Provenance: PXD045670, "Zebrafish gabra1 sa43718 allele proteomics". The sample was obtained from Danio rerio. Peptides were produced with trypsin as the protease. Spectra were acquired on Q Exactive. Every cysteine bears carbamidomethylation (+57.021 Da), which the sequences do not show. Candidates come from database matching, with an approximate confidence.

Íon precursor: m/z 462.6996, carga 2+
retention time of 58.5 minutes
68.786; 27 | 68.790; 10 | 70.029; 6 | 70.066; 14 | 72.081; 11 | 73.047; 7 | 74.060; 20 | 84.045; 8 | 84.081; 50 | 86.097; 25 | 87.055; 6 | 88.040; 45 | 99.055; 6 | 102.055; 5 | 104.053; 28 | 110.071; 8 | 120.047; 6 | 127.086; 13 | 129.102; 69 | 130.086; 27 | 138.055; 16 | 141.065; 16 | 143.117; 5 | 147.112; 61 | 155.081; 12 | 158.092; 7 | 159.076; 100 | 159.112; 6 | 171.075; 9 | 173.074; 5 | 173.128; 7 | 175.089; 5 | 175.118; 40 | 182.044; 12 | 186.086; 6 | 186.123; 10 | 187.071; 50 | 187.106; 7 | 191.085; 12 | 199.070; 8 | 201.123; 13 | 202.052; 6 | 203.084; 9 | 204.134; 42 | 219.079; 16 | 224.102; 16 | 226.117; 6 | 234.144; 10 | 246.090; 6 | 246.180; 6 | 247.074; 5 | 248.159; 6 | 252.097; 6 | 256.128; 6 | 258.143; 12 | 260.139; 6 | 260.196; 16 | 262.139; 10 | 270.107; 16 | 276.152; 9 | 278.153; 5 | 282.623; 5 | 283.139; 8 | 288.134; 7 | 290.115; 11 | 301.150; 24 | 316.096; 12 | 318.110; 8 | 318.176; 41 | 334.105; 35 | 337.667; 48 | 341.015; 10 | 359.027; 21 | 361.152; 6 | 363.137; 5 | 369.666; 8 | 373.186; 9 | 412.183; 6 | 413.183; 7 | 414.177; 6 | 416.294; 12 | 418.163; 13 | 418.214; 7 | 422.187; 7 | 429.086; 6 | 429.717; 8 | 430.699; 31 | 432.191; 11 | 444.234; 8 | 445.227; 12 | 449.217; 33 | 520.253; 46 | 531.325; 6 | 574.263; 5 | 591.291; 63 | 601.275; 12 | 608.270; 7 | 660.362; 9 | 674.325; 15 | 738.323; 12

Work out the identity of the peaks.
mz,ion
84.081,imm. K-NH3
87.055,imm. N
88.040,a1
104.053,imm. M
129.102,y1-H2O
130.086,y1-NH3
147.112,y1
159.076,a2
175.089,AM-CO internal
186.123,y2-H2O
187.071,b2
187.106,y2-NH3
191.085,AM(ox)-CO internal
203.084,AM internal
204.134,y2
219.079,AM(ox) internal
246.090,MN internal
270.107,b3-CH4SO
290.115,AM(ox)A internal
301.150,y3-NH3
316.096,b3-H2O
318.176,y3
334.105,b3
337.667,y7-CH4SO++
361.152,y7-NH3++
369.666,y7++
412.183,b5-CH4SO
430.699,prec-CH4SO++
432.191,y4-NH3
449.217,y4
520.253,y5
574.263,y6-NH3
591.291,y6
674.325,y7-CH4SO
738.323,y7

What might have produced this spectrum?
1) DAM(ox)AAMNGK 0.99

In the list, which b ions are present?
b2 and b3.

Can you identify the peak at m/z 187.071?
Ion: b2. m/z: 187.071. Corresponds to the first 2 residues (DA), charge 1+.